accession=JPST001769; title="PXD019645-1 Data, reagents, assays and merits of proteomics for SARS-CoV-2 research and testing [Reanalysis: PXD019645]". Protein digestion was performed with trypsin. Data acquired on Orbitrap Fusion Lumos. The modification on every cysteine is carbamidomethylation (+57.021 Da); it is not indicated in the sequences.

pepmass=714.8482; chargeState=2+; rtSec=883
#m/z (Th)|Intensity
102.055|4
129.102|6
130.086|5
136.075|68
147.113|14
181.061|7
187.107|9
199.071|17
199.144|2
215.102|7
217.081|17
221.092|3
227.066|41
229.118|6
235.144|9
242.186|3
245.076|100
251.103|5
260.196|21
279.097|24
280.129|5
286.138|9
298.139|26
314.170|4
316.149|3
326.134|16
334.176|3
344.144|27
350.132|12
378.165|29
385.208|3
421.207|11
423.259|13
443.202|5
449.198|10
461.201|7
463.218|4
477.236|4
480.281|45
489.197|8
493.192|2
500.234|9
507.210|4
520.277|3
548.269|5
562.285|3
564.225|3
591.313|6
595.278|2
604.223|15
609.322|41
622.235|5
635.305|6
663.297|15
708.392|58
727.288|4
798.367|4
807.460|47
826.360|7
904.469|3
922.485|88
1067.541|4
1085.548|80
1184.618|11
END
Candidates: {"EDVYDVVEGYIK": "99%"}
Modifications: none
Formula: C65H97N13O23
Precursor error: -0.1 ppm
Matched intensity: 85%
Backbone bonds with an ion: 10 of 11
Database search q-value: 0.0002
Measured neutral mass: 1427.682 Da
Order taken from the database: E1-D2
Fragment matches: 102.055 [a1], 129.102 [y1-H2O], 130.086 [y1-NH3], 136.075 [immonium Y], 147.113 [y1], 187.107 [int. DV-CO], 199.144 [int. VV], 215.102 [int. DV], 217.081 [a2], 221.092 [int. GY], 227.066 [b2-H2O], 229.118 [int. VE], 242.186 [y2-H2O], 245.076 [b2], 251.103 [int. YD-CO], 260.196 [y2], 279.097 [int. YD], 286.138 [int. VEG], 314.170 [int. DVV], 316.149 [a3], 326.134 [b3-H2O], 334.176 [int. GYI], 344.144 [b3], 350.132 [int. EGY], 378.165 [int. DVY], 385.208 [int. VVEG], 423.259 [y3], 463.218 [int. EGYI], 477.236 [int. VYDV], 480.281 [y4], 489.197 [b4-H2O], 493.192 [int. DVYD], 507.210 [b4], 591.313 [y5-H2O], 604.223 [b5-H2O], 609.322 [y5], 622.235 [b5], 708.392 [y6], 807.460 [y7], 904.469 [y8-H2O], 922.485 [y8], 1067.541 [y9-H2O], 1085.548 [y9], 1184.618 [y10]